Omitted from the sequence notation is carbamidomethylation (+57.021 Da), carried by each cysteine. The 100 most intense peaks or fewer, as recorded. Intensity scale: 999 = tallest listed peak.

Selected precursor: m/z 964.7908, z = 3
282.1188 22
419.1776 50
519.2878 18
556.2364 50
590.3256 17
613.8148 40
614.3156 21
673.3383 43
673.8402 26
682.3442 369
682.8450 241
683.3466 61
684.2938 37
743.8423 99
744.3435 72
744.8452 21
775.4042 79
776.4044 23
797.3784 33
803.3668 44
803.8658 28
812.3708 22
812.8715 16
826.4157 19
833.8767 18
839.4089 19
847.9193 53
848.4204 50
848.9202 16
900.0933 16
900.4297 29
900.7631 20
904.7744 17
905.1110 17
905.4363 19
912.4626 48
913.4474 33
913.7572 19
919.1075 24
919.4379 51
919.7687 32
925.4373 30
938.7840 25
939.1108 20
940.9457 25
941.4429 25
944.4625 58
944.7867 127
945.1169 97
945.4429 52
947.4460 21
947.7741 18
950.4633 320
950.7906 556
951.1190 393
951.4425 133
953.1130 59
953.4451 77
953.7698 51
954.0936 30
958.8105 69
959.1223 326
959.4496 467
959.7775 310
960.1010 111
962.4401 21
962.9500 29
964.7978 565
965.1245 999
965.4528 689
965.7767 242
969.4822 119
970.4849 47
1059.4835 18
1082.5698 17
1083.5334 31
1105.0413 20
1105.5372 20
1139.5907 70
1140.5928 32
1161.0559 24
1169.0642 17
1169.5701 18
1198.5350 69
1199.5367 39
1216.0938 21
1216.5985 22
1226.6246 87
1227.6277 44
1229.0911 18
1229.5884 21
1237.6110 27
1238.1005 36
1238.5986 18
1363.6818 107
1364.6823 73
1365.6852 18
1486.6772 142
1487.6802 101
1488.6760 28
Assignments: 519.2878 [y5+]; 590.3256 [y6+]; 775.4042 [y8+]; 912.4626 [y9+]; 969.4822 [y10+]; 1082.5698 [y11+]; 1139.5907 [y12+]; 1226.6246 [y13+]; 613.8148 [y13++]; 1363.6818 [y14+]; 682.3442 [y14++]; 847.9193 [y17++]; 940.9457 [y19++]; 1105.0413 [y22++]; 1169.0642 [y23++]; 1237.6110 [y24++]; 900.0933 [y26+++]; 919.1075 [y27+++]; 282.1188 [b3+]; 419.1776 [b4+]; 556.2364 [b5+]; 684.2938 [b6+]; 797.3784 [b7+]; 925.4373 [b8+]; 1198.5350 [b11+]; 833.8767 [b15++]; 962.4401 [b18++]; 1059.4835 [b20++]; 673.3383 [y14-H2O++]; 839.4089 [y17-NH3++]; 1229.0911 [y24-NH3++]; 959.1223 [p-NH3+++]; 614.3156 [y13++ iso1]; 673.8402 [y14-H2O++ iso1]; 682.8450 [y14++ iso1]; 683.3466 [y14++ iso2]; 776.4044 [y8+ iso1]; 848.4204 [y17++ iso1]; 848.9202 [y17++ iso2]; 900.4297 [y26+++ iso1]; 900.7631 [y26+++ iso2]; 919.4379 [y27+++ iso1]; 919.7687 [y27+++ iso2]; 941.4429 [y19++ iso1]; 959.4496 [p-NH3+++ iso1]; 959.7775 [p-NH3+++ iso2]; 962.9500 [b18++ iso1]; 970.4849 [y10+ iso1]; 1105.5372 [y22++ iso1]; 1140.5928 [y12+ iso1]; 1169.5701 [y23++ iso1]; 1199.5367 [b11+ iso1]; 1227.6277 [y13+ iso1]; 1229.5884 [y24-NH3++ iso1]; 1364.6823 [y14+ iso1]; 1365.6852 [y14+ iso2]
Match: HGSHHQLQSADSSR(+0.98)HSGIGHGQASSAVR, probability 0.90
PTMs: citrullination on R14 | Calculated mass: 2891.3520 Da | Precursor mass error: -0.5 ppm | Share of listed intensity explained: 39% | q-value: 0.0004 | Protein match: Filaggrin (FLG, P20930) | Taxon: Homo sapiens

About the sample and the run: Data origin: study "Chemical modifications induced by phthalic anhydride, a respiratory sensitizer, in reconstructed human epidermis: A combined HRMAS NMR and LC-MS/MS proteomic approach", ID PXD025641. The specimen is from Homo sapiens. Sample details: material: reconstructed human epidermis. The peptides result from digestion with trypsin. The measurements were made on Q Exactive HF.